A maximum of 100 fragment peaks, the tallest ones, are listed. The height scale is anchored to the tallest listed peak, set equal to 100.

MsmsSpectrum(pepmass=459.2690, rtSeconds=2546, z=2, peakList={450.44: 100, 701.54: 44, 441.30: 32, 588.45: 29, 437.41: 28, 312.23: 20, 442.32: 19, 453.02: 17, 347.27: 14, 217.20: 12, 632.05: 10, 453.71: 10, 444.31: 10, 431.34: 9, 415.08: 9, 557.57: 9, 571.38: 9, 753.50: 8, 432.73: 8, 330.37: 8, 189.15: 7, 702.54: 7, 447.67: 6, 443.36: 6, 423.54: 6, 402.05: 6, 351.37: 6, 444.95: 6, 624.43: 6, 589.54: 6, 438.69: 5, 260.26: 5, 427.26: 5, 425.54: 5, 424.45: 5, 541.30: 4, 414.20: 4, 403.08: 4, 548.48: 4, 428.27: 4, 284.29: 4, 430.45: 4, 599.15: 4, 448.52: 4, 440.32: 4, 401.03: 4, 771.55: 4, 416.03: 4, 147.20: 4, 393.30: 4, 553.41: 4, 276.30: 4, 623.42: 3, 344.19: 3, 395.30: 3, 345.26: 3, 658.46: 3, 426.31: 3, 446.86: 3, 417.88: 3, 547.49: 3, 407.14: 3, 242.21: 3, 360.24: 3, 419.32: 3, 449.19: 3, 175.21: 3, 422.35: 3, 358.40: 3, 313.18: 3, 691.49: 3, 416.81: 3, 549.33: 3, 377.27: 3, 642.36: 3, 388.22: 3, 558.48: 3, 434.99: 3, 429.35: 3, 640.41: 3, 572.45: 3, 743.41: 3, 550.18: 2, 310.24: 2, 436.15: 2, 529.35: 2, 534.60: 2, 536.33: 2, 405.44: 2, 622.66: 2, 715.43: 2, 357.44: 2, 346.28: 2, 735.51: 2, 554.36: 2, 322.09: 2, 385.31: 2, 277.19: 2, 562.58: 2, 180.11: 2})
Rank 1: DTLQLSLK
Estimated probability: 0.65
Competing matches: DTLQLSIK, probability 0.35
The I/L forms fit the peaks equally well.
Measured neutral mass: 916.523 Da
Peak identities, taking the likeliest candidate: y1 147.20, a2 189.15, b2 217.20, y2 260.26, b3-H2O 312.23, y3 347.27, b4-H2O 440.32, b4-NH3 441.30, p-H2O²⁺ 450.44, b5-H2O 553.41, b5 571.38, b5 isotope 572.45, y5 588.45, y5 isotope 589.54, b6-H2O 640.41, b6 658.46, y6 701.54, y6 isotope 702.54, b7-H2O 753.50, b7 771.55

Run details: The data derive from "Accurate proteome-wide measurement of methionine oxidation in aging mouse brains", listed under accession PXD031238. Origin (species): Mus musculus. Experimental condition: strain: C57BL/6; material: brain cortex. The proteins had been digested by trypsin. Acquired on Orbitrap Fusion Lumos with CID. Fragment m/z values are accurate only to about 0.5.